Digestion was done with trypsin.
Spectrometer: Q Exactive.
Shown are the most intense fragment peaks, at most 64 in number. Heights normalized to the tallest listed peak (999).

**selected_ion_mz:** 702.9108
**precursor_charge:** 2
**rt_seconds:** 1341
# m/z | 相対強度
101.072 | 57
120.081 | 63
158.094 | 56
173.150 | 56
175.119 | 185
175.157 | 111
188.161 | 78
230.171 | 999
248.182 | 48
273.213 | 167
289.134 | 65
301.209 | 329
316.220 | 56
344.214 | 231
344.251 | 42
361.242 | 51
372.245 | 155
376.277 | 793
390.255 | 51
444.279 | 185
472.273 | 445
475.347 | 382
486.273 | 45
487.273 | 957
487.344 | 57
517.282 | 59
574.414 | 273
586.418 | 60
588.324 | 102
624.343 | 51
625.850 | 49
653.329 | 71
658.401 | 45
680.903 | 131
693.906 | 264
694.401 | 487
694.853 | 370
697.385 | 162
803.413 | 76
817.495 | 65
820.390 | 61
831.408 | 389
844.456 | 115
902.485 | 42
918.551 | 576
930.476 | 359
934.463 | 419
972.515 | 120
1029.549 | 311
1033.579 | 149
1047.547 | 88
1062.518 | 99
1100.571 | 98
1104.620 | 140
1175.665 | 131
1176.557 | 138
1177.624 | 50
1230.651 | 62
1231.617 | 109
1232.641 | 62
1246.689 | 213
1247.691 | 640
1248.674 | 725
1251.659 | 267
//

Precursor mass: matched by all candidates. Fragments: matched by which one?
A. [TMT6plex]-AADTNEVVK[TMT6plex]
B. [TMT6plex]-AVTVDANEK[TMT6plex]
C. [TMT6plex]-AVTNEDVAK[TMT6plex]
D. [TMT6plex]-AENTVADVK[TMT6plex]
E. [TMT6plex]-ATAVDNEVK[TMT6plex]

Answer: A
Matched b and y ions per candidate: 14 for A, 4 for B, 4 for C, 6 for D and 6 for E.

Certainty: 99%
Peak identities: y1 376.277, y2 475.347, y3 574.414, y5 817.495, y6 918.551, y7 1033.579, y8 1104.620, b1 301.209, b2 372.245, b3 487.273, b4 588.324, b6 831.408, b7 930.476, b8 1029.549, a1 273.213, a2 344.251, a6 803.413, a7 902.485, parent-H2O^2 693.906, parent-NH3^2 694.401, tag ion 230.171
Probably mixed in: [TMT6plex]-NQPQFQQMR/2 at m/z 703.36, with y1 175.119, b2 472.273, b4 697.385, b5 844.456, y7 934.463, b6 972.515, y8 1062.518, b7 1100.571, b8 1231.617